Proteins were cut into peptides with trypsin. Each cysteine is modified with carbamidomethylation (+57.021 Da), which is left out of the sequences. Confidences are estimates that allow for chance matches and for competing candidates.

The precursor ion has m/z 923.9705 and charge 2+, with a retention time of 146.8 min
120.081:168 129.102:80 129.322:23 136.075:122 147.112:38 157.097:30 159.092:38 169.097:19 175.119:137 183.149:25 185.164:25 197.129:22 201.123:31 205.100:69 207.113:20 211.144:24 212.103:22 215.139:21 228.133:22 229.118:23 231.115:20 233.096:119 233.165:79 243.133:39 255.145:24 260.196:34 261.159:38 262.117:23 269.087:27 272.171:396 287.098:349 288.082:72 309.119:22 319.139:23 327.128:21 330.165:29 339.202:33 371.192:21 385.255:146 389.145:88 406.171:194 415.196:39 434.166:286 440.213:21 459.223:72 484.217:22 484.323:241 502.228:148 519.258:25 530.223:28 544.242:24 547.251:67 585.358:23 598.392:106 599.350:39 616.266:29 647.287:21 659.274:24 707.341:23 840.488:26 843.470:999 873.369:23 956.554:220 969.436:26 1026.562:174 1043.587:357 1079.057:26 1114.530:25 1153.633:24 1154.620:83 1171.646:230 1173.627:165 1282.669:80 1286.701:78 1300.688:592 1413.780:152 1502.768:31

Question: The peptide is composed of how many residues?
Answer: It has 16 residues.

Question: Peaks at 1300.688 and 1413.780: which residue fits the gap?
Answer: The gap amounts to 113.092; the matching residue is leucine or isoleucine (L/I) at residue mass 113.084.

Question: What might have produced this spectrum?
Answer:
#1 DGNFIEQSLPFDVIPR (confidence 99%)

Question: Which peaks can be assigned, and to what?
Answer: 843.470 y7, 1300.688 y11, 272.171 y2, 1043.587 y9, 287.098 b3, 434.166 b4, 484.323 y4, 1171.646 y10, 956.554 y8, 406.171 a4, 1026.562 y9-17, 120.081 imm F, 1413.780 y12, 385.255 y3, 175.119 y1, 1154.620 y10-17, 1282.669 y11-18, 233.165 int(FI-28), 459.223 int(PFDV), 547.251 b5, 599.350 y5, 243.133 int(IE), 261.159 int(FI), 201.123 int(SL), 530.223 b5-17, 269.087 b3-18, 519.258 a5, 183.149 int(LP-28), 255.145 y2-17, 211.144 int(LP), 1153.633 y10-18, 873.369 b8-18, 319.139 int(GNF), 262.117 int(NF), 215.139 int(IE-28), 371.192 int(IEQ)

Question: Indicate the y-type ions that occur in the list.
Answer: y1, y2, y3, y4, y5, y7, y8, y9, y10, y11 and y12.

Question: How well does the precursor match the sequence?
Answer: The theoretical m/z is 923.9703, which gives an error of +0.2 ppm.

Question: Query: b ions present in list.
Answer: b3, b4 and b5.

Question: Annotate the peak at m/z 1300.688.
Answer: m/z: 1300.688 | Ion: y11 | Description: the last 11 residues (EQSLPFDVIPR), charge 1+